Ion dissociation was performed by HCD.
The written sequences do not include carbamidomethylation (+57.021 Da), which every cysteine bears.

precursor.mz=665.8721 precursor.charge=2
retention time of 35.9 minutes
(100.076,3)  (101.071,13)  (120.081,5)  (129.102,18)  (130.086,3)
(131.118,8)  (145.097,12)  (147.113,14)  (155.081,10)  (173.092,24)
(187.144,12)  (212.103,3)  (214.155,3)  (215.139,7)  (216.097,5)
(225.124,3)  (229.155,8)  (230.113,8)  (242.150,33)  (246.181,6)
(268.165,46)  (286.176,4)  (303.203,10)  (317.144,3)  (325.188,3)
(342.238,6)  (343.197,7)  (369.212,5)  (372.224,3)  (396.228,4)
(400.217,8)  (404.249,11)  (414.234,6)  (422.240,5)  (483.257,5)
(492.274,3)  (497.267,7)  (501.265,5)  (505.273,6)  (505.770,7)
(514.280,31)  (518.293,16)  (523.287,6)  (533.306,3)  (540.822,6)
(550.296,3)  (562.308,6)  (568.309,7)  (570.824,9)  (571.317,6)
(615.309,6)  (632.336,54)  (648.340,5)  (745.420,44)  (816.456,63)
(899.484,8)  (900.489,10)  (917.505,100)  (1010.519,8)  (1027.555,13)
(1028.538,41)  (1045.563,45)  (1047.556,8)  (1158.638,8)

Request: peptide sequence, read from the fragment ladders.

Precursor neutral mass is 1329.730 Da (m/z 665.8721, charge state 2+).

y ladder, read from the C-terminal end, beginning with water plus a proton (19.018):
y1 147.113: +128.095 = K
y2 246.181: +99.068 = V
y4 404.249: +158.068 = a gap that fits A + S, or G + T (order open)
y5 518.293: +114.044 = N
y6 632.336: +114.043 = N
y7 745.420: +113.084 = L/I
y8 816.456: +71.036 = A
y9 917.505: +101.049 = T
y10 1045.563: +128.058 = Q
y11 1158.638: +113.075 = L/I
How far from the last y ion to MH+? 172.10 = a gap that fits A + T (order open)

b ladder (N-terminus first), start = proton (1.007):
b2 173.092: +172.085 = a gap that fits A + T (order open)
b3 286.176: +113.084 = L/I
b4 414.234: +128.058 = Q

Reading, N- to C-terminus: (172.085 Da)LQTALNN(158.068 Da)VK (unresolved stretches are given as masses). Read L as L or I.

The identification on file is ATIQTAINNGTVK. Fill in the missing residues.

172.085: AT, 172.085 by calculation
158.068: GT, 158.069 by calculation
The peptide's calculated mass is 1329.725 Da.

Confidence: confident, 99%
Peaks accounted for: 101.071 (imm(Q)), 129.102 (y1-H2O), 130.086 (y1-NH3), 145.097 (a2), 147.113 (y1), 155.081 (b2-H2O), 173.092 (b2), 187.144 (int. TI-CO), 212.103 (int. QT-H2O), 214.155 (int. IQ-CO), 215.139 (int. TI), 229.155 (y2-NH3), 230.113 (int. QT), 242.150 (int. IQ), 246.181 (y2), 268.165 (b3-H2O), 286.176 (b3), 325.188 (int. TIQ-H2O), 343.197 (int. TIQ), 396.228 (b4-H2O), 400.217 (y8-NH3++), 404.249 (y4), 414.234 (b4), 497.267 (b5-H2O), 501.265 (y5-NH3), 514.280 (y10-H2O++), 518.293 (y5), 523.287 (y10++), 568.309 (b6-H2O), 570.824 (y11-H2O++), 571.317 (y11-NH3++), 615.309 (y6-NH3), 632.336 (y6), 745.420 (y7), 816.456 (y8), 917.505 (y9), 1027.555 (y10-H2O), 1028.538 (y10-NH3), 1045.563 (y10), 1158.638 (y11)